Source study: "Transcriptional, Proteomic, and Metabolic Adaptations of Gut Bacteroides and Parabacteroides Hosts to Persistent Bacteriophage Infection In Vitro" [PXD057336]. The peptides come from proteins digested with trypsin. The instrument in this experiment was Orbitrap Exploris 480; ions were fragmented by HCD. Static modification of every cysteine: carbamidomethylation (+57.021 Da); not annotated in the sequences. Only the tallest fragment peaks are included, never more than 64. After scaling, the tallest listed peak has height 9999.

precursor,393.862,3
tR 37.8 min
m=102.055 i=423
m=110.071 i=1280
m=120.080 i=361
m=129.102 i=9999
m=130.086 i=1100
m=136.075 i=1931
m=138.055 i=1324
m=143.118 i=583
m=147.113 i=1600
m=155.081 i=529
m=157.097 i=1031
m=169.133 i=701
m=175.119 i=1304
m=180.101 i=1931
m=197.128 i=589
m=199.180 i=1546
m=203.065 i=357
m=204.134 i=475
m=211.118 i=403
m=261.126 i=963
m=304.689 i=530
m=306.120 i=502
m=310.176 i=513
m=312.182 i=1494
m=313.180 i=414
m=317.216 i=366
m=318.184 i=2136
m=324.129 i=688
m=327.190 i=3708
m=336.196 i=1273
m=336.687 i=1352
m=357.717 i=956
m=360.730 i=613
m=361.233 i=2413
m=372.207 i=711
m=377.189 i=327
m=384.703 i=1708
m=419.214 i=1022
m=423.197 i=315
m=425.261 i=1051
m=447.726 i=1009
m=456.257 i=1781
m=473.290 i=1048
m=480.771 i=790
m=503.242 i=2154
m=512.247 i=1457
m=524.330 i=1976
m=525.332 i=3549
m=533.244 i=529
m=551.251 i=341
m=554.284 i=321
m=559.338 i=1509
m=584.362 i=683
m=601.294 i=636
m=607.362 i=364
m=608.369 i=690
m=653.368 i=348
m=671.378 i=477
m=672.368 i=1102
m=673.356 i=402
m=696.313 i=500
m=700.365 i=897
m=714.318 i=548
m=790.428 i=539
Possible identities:
1. GVEGHVQYYK | 0.90
Mods: none | Matched intensity: 36% | Cleavages seen: 7 of 9 | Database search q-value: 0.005 | Residues whose order the peaks leave open: G1-V2, Q7-Y8
Peaks accounted for: y1 (147.113), y2 (310.176), y4 (601.294), y5 (700.365), y6 2+ (419.214), y7 2+ (447.726), y8 2+ (512.247), b2 (157.097), y1-NH3 (130.086), y8-H2O 2+ (503.242), a2 (129.102), internal EGH-H2O (306.120), internal EGH (324.129), internal VEGH (423.197), imm. E (102.055), imm. H (110.071), imm. Y (136.075)